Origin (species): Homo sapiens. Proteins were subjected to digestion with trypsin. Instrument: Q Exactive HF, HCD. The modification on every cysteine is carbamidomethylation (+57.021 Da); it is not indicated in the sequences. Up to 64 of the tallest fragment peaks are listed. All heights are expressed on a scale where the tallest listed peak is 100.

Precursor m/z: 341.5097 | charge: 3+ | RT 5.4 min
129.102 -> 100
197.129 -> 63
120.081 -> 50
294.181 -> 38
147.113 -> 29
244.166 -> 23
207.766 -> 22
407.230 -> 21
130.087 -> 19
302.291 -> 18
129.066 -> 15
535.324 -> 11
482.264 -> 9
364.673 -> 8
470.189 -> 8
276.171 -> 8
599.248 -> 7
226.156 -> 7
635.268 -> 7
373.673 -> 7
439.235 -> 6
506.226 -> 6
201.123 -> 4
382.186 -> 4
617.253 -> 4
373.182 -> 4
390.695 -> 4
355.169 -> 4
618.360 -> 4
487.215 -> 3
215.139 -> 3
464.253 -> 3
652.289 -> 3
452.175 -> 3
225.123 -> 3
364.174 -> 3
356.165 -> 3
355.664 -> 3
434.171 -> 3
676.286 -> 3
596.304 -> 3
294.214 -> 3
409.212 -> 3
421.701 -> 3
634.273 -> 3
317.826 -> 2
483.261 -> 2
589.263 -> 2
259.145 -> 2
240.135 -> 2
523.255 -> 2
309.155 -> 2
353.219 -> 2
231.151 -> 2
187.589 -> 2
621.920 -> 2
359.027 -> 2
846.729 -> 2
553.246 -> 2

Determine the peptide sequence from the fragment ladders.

The neutral mass of the precursor (m/z 341.5097, 3+) is 1021.507 Da.

y-ion ladder, read starting at the C-terminus, from H2O plus a proton (19.018):
y1 147.113: +128.095 = K
y2 294.181: +147.068 = F
y3 409.212: +115.031 = D
y4 523.255: +114.043 = N
y5 652.289: +129.034 = E
Last y ion to MH+: 370.23 = residues not identified by this step

Result: <370.23>ENDFK, incomplete where a mass is shown.

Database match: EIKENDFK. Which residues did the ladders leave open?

EIK weighs 370.222, for the gap of 370.23.
Peptide mass: 1021.508 Da (calculated).

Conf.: 0.99
Annotated peaks:
- 129.102: y1-H2O
- 120.081: immonium F
- 294.181: y2
- 147.113: y1
- 130.087: y1-NH3
- 482.264: b4-H2O
- 276.171: y2-H2O
- 635.268: y5-NH3
- 506.226: y4-NH3
- 382.186: y6-NH3++
- 390.695: y6++
- 487.215: internal KEND
- 215.139: a2
- 652.289: y5
- 225.123: b2-H2O
- 356.165: b6-H2O++
- 596.304: b5-H2O
- 409.212: y3
- 634.273: y5-H2O
- 523.255: y4
- 353.219: b3-H2O